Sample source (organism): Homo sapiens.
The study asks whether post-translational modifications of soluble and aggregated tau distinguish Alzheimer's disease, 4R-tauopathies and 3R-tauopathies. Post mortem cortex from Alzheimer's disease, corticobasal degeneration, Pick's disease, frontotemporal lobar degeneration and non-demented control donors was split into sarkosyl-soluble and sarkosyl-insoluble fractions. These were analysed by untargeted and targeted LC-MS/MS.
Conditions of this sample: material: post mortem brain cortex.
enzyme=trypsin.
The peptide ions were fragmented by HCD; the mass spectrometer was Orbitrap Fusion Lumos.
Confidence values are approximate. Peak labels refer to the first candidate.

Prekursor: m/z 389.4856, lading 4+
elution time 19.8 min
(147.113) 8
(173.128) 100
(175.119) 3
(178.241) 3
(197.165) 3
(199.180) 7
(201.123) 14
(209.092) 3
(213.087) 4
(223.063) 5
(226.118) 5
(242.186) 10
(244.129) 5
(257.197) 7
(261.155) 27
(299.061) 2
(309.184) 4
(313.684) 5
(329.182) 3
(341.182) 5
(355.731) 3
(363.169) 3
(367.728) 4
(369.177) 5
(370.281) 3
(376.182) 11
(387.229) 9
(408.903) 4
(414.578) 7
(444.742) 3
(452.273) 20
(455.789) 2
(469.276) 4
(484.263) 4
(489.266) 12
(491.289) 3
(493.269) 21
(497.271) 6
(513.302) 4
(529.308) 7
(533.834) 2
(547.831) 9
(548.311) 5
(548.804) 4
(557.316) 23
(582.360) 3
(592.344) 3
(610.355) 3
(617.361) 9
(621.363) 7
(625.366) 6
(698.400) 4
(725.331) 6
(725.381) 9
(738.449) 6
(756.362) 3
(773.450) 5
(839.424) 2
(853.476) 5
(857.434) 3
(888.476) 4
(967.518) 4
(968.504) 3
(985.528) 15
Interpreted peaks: y(1) 147.113; y(2) 261.155; y(3) 376.182; y(4) 489.266; y(5) 617.361; y(5)²⁺ 309.184; y(7) 773.450; y(7)²⁺ 387.229; y(8) 888.476; y(8)²⁺ 444.742; y(9) 985.528; y(9)²⁺ 493.269; y(9)³⁺ 329.182; y(10)²⁺ 557.316; y(11)²⁺ 621.363; y(11)³⁺ 414.578; y(12)³⁺ 452.273; y(13)⁴⁺ 367.728; b(2) 201.123; b(10)²⁺ 533.834; y(2)-NH3 244.129; y(9)-H2O 967.518; y(9)-NH3 968.504; y(9)-H2O²⁺ 484.263; y(10)-H2O²⁺ 548.311; y(10)-NH3²⁺ 548.804; a(2) 173.128; int. PD 213.087; int. LK 242.186; int. KK 257.197; int. KPD 341.182; int. PDGV 369.177; int. LKK 370.281; int. KKPD 469.276; int. PDGVK 497.271; int. PDGVKI 610.355
Peptide call: SLLKKPDGVKIN[Deamidated]NK
Conf.: near certain, 98%
Close rivals: -
Molecular formula: C69H123N19O21
Precursor error: -0.5 ppm
Taxon: Homo sapiens
Neutral mass: 1553.913 Da
Residues whose order the peaks leave open: G8-V9